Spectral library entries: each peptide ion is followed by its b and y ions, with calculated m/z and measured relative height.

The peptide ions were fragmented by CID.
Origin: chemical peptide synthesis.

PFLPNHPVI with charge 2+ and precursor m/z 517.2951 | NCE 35
> 231.17 0.01 "y2",
> 245.13 0.57 "b2",
> 328.22 0.17 "y3",
> 353.69 0.02 "b6++",
> 358.21 0.46 "b3",
> 395.23 0.03 "y7++",
> 402.21 0.07 "b7++",
> 451.75 0.83 "b8++",
> 455.27 0.02 "b4",
> 465.28 0.04 "y4",
> 468.77 0.01 "y8++",
> 569.31 0.02 "b5",
> 579.32 0.03 "y5",
> 676.38 1.00 "y6",
> 706.37 0.23 "b6",
> 789.46 0.52 "y7",
> 902.49 0.04 "b8",
> 936.53 0.07 "y8"

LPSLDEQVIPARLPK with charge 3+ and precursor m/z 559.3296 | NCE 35
> 211.14 0.08 "b2",
> 341.22 0.21 "y6++",
> 397.77 0.08 "y7++",
> 511.33 0.03 "y9++",
> 526.29 0.04 "b5",
> 575.85 0.07 "y10++",
> 584.39 0.03 "y5",
> 633.36 0.16 "y11++",
> 655.33 0.01 "b6",
> 681.44 1.00 "y6",
> 689.91 0.09 "y12++",
> 716.91 0.03 "b13++",
> 733.42 0.83 "y13++",
> 765.44 0.01 "b14++",
> 781.95 0.42 "y14++",
> 783.39 0.24 "b7",
> 794.52 0.07 "y7",
> 882.46 0.42 "b8",
> 995.54 0.04 "b9"

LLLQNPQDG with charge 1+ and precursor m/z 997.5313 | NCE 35
> 319.12 0.02 "y3",
> 340.26 0.05 "b3",
> 416.18 0.81 "y4",
> 468.32 0.06 "b4",
> 530.22 0.66 "y5",
> 582.36 1.00 "b5",
> 658.28 0.25 "y6",
> 679.41 0.16 "b6",
> 771.36 0.43 "y7",
> 807.47 0.19 "b7",
> 884.45 0.02 "y8",
> 922.50 0.96 "b8"